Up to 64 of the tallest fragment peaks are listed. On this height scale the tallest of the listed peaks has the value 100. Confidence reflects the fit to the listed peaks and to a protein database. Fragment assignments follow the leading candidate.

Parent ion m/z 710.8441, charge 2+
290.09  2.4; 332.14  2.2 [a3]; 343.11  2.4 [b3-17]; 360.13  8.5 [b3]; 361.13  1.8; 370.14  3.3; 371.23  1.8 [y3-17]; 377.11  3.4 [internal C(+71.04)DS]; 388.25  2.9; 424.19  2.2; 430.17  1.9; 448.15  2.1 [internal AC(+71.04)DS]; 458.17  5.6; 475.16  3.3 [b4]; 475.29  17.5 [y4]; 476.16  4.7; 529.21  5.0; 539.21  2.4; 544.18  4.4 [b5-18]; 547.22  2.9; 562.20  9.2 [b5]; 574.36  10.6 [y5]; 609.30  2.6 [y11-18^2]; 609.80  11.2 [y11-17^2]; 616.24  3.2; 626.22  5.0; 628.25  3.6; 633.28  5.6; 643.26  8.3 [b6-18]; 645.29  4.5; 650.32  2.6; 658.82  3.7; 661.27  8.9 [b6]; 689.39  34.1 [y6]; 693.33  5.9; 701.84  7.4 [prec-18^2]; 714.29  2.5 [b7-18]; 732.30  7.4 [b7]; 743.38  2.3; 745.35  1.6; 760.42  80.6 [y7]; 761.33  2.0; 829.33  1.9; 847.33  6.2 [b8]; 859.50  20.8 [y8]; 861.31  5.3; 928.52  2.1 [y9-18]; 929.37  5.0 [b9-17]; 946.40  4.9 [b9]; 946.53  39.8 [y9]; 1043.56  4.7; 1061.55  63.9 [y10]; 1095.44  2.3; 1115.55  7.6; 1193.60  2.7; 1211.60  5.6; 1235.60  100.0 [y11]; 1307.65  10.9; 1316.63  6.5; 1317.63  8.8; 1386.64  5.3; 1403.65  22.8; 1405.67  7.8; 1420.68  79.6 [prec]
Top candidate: NAC(+71.04)DSVADVSQLK (likely, 75%)

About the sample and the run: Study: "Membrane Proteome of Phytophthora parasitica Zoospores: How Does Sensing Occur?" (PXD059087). Sampled organism(s): Phytophthora nicotianae. Conditions of this sample: material: zoospore flagella membrane fraction; time: zoospore stage; medium: V8 liquid medium, then 2% water agar for 7 days, zoospores released in water; extract: membrane-enriched (Mem-PER), SDS-PAGE gel band in-gel tryptic digest. Protease: trypsin. Note that the instrument was timsTOF Pro.